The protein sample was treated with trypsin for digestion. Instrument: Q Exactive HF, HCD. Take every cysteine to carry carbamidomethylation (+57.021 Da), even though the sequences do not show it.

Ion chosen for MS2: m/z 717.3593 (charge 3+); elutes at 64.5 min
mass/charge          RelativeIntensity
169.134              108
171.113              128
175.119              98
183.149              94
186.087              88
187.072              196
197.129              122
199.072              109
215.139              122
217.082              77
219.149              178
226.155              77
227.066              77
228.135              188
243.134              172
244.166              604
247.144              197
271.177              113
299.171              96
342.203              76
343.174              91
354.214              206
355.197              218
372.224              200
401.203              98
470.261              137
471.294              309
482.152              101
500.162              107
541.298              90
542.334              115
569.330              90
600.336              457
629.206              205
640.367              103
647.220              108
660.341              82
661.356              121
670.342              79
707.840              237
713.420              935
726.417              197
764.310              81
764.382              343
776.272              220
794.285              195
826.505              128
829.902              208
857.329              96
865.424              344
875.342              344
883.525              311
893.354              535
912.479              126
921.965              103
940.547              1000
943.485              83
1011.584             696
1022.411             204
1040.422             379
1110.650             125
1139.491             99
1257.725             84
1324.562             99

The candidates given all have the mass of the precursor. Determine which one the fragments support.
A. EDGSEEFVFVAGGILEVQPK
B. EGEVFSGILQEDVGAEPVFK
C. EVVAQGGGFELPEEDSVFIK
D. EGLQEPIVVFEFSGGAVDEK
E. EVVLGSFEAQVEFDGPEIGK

Option A. The b and y ion matches total 17 for A, 2 for B, 0 for C, 1 for D and 1 for E.

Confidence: firm, 99%
Fragment matches: int(VA) 171.113, int(AGG) 186.087, int(LE-CO) 215.139, a2 217.082, int(FV-CO) 219.149, y2-H2O 226.155, b2-H2O 227.066, int(VQ) 228.135, int(LE) 243.134, y2 244.166, int(FV) 247.144, int(AGGI) 299.171, int(LEV) 342.203, y3-H2O 354.214, y3-NH3 355.197, y3 372.224, int(LEVQ) 470.261, y4 471.294, b5-H2O 500.162, y5 600.336, b6-H2O 629.206, b6 647.220, y6 713.420, b7-H2O 776.272, b7 794.285, y7 826.505, b8-H2O 875.342, y8 883.525, b8 893.354, y9 940.547, y10 1011.584, b9-H2O 1022.411, b9 1040.422, y11 1110.650, b10 1139.491, y12 1257.725, b13 1324.562